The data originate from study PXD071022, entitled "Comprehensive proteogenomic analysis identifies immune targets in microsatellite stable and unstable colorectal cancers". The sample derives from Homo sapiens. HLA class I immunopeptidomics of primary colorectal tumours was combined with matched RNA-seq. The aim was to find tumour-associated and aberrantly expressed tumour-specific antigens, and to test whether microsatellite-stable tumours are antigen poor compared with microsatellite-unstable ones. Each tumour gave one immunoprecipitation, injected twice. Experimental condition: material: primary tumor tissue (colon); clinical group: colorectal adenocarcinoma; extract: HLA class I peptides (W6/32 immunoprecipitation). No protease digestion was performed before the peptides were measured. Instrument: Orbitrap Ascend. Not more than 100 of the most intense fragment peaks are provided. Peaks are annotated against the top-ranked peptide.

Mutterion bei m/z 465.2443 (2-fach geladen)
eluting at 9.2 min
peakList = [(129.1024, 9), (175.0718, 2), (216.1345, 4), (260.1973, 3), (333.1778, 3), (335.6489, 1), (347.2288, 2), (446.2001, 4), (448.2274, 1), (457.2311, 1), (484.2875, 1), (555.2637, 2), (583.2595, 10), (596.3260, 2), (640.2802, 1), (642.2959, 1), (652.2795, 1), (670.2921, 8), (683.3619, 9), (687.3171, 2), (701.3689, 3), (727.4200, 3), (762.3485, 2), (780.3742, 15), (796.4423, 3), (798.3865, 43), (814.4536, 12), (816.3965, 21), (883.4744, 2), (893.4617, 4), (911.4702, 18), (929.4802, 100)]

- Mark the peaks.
  260.1973: y2 +KL, 347.2288: y3 +S, 484.2875: y4 +H, 727.4200: y6 +SR, 814.4536: y7 +S, 446.2001: b4, 583.2595: b5 +H, 670.2921: b6 +S, 335.6489: b6++, 798.3865: b7 +K, 796.4423: y7-H2O, 652.2795: b6-H2O, 780.3742: b7-H2O, 175.0718: a2, 555.2637: a5, 642.2959: a6, 929.4802: p

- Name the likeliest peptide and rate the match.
  DSSRHSKL, very high, 98%

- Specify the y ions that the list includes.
  y2, y3, y4, y6 and y7.